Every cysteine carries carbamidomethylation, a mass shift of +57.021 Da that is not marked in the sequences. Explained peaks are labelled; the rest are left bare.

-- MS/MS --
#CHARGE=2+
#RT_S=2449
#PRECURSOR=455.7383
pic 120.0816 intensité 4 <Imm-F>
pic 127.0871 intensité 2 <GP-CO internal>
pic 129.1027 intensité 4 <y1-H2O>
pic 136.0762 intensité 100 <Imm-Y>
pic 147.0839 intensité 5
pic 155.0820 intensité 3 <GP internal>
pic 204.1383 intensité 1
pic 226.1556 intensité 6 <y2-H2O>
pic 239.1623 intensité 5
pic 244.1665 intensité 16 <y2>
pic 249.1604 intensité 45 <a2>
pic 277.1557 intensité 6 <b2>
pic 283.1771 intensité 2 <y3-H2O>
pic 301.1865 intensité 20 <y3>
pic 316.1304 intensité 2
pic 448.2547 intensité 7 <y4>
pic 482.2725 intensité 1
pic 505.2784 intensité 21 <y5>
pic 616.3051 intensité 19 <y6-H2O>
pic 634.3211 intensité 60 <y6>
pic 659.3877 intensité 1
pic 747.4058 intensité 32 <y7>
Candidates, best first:
1) YLEGFGPK [very strong]
Mods: none
Elemental formula: C44H63N9O12
Monoisotopic mass: 909.4596 Da
Precursor mass error: +2.7 ppm
Intensity explained: 96%
Backbone bonds with an ion: 6 of 7
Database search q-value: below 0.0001
Protein's organism: Brucella abortus
Order not fixed by the main ion series: P7-K8

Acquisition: Material from Brucella abortus was analysed. Sample conditions: strain: 104-M; material: cells. The proteins were cleaved with trypsin. Spectrometer: Q Exactive.